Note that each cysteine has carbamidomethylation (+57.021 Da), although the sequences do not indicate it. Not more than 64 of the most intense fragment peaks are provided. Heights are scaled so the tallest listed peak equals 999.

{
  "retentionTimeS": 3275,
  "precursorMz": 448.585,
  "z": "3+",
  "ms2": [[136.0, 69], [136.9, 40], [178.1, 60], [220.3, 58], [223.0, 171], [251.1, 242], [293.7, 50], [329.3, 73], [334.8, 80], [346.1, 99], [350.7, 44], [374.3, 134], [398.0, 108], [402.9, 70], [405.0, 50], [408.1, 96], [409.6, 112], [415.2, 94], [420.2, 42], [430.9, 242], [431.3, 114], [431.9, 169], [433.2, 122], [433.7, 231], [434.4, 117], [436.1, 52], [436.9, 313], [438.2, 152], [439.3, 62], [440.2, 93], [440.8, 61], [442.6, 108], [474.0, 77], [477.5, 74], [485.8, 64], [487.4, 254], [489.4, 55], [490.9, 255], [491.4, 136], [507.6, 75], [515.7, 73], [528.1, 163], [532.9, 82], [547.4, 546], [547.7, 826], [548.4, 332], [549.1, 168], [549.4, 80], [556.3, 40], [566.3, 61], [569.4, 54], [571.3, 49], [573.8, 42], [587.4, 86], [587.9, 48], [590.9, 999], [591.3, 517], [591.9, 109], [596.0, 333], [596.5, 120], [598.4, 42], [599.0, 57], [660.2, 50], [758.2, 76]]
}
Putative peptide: YSLYCAVIVKK
Est. probability: 99%
Modifications: only the fixed ones | Elemental formula: C63H102N14O16S | Cleavages seen: 8 of 10 | Observed mass: 1342.733 Da
Explained peaks:
mz,ion
223.0,a2
251.1,b2
293.7,y5(2+)
329.3,y6(2+)
374.3,y3
409.6,y7(2+)
442.6,precursor-H2O(3+)
485.8,b8(2+)
487.4,y4
490.9,y8(2+)
547.7,y9(2+)
590.9,y10(2+)
758.2,b6

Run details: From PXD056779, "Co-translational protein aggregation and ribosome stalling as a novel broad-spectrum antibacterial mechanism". The sample was obtained from Escherichia coli. The sample: material: cells. Peptides were generated by digestion with trypsin. The instrument used was LTQ Orbitrap Elite. Low-resolution MS/MS; allow 0.5 m/z on fragment masses.